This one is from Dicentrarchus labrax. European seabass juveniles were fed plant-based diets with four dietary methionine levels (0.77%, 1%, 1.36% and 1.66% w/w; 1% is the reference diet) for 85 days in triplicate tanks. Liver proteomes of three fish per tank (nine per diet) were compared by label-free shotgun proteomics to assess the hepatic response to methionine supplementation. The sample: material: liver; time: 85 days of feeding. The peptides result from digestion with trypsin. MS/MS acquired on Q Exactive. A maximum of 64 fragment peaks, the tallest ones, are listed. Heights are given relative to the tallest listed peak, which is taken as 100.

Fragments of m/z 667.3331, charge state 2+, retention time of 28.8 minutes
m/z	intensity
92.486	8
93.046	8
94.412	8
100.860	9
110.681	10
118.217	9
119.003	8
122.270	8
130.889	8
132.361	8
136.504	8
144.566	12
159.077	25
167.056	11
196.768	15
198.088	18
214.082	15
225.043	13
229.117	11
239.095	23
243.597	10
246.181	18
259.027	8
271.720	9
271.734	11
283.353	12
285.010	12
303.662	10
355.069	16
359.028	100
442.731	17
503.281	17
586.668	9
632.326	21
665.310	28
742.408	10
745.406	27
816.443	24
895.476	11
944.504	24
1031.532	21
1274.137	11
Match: ASGSSGAALEGAEVK [0.99]
Chemical formula: C54H92N16O23 | Precursor mass error: -0.4 ppm | Intensity explained: 29% | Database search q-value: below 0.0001 | Observed mass: 1332.652 Da | Order taken from the database: A1-S2, G3-S4, G6-A7, G11-E13, V14-K15
Ions assigned: y(2) +VK (246.18); y(5) +GAE (503.28); y(6) +E (632.33); y(7) +L (745.41); y(8) +A (816.44); y(10) +GA (944.50); y(11) +S (1031.53); b(2) +AS (159.08); b(3)-H2O (198.09)